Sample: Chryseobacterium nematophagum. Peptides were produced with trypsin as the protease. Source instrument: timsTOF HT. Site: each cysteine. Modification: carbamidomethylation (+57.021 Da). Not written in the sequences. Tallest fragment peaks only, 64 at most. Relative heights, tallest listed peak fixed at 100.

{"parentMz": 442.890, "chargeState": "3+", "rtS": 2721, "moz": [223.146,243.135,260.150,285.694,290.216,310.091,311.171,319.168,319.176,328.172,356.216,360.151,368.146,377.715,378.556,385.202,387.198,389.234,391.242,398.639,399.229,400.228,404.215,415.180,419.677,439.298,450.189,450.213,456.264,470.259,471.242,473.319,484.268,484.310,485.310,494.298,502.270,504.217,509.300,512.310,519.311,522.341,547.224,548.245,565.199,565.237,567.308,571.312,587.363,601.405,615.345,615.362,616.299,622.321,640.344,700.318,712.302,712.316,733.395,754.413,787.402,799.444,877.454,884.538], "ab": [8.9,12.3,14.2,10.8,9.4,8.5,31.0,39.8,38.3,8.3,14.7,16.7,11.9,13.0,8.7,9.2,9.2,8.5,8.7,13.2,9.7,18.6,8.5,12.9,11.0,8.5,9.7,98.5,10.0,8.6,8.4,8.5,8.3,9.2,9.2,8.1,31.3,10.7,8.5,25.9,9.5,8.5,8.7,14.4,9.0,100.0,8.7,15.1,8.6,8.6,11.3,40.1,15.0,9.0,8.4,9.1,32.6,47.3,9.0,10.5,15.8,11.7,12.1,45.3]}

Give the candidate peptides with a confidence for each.
* MKIELFDMSGR - 99%

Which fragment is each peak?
{"y3+": 319.176, "y4+": 450.213, "y5+": 565.237, "y6+": 712.302, "b4+": 502.270, "b5+": 615.345, "b7+": 877.454, "y5-H2O+": 547.224, "b4-H2O+": 484.268, "a5+": 587.363, "int. IEL": 356.216, "int. KIEL": 484.310}

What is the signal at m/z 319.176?
Ion y3+ is the peak at m/z 319.176: the last 3 residues (SGR), charge 1+.

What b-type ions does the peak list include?
b4, b5 and b7.

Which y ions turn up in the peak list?
y3, y4, y5 and y6.

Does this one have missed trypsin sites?
1; cleavage was missed after K2.